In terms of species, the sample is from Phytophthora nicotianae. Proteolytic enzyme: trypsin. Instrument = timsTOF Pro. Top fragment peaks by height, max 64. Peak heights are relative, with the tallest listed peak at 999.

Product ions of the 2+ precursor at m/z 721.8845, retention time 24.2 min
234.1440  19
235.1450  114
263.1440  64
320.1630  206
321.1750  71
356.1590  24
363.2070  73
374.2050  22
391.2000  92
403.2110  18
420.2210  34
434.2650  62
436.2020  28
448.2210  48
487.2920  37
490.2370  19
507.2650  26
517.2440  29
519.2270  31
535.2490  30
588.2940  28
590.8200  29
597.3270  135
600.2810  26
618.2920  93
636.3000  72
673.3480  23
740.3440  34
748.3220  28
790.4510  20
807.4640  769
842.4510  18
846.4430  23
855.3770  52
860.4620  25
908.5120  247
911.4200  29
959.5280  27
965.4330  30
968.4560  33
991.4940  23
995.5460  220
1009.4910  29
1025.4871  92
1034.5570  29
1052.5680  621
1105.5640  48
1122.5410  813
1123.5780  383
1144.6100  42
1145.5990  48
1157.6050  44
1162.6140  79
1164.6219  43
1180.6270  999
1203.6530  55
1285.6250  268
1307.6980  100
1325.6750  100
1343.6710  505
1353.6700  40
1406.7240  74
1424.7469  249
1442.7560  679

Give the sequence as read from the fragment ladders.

In neutral form, the 2+ precursor at m/z 721.8845 has a mass of 1441.754 Da.

We read the y series from the C-terminus, starting from water plus a proton (19.018):
y2 234.1440: +215.1262 = a gap (could be K + S, in either order)
y3 321.1750: +87.0310 = S
y4 434.2650: +113.0900 = L/I
y5 597.3270: +163.0620 = Y
y7 807.4640: +210.1370 = a gap (could be L/I + P, in either order)
y8 908.5120: +101.0480 = T
y9 995.5460: +87.0340 = S
y10 1052.5680: +57.0220 = G
y ion 1180.6270: +128.0590 = a gap (could be Q, or A + G, in either order)
y ion 1343.6710: +163.0440 = Y
From the final y ion to the whole peptide (MH+): 99.09 = V

b series (read from the N-terminus; start 1.007, a proton):
b2 263.1440: +262.1367 = a gap (could be V + Y, in either order)
b3 320.1630: +57.0190 = G
b4 391.2000: +71.0370 = A
b5 448.2210: +57.0210 = G
b6 535.2490: +87.0280 = S
b7 636.3000: +101.0510 = T
b9 846.4430: +210.1430 = a gap (could be L/I + P, in either order)
b10 1009.4910: +163.0480 = Y

These singly charged ions give only part of the sequence: VYGAGST{210.1430}YLS{215.1262}. Read L as L or I.

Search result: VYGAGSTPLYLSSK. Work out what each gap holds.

PL weighs 210.137, for the gap of 210.1430.
SK weighs 215.127, for the gap of 215.1262.
Its calculated mass is 1441.745 Da, and the precursor gives 1441.754.

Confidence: almost certain
Fragment annotation: 1180.6270 (y12) | 807.4640 (y7) | 1442.7560 (precursor) | 1052.5680 (y10) | 1343.6710 (y13) | 1123.5780 (y11) | 908.5120 (y8) | 995.5460 (y9) | 320.1630 (b3) | 597.3270 (y5) | 235.1450 (a2) | 1325.6750 (y13-H2O) | 618.2920 (b7-H2O) | 391.2000 (b4) | 1162.6140 (y12-H2O) | 363.2070 (a4) | 636.3000 (b7) | 321.1750 (y3) | 263.1440 (b2) | 434.2650 (y4) | 448.2210 (b5) | 487.2920 (internal PLYL) | 535.2490 (b6) | 1009.4910 (b10) | 517.2440 (b6-H2O) | 1034.5570 (y10-H2O) | 590.8200 (y12^2) | 846.4430 (b9) | 991.4940 (b10-H2O) | 234.1440 (y2)
Another precursor seems to contribute: ASYPGLDYSDVEK, charge 2, m/z 722.34; its peaks: 855.3770 (y7) | 968.4560 (y8) | 1025.4871 (y9) | 1122.5410 (y10)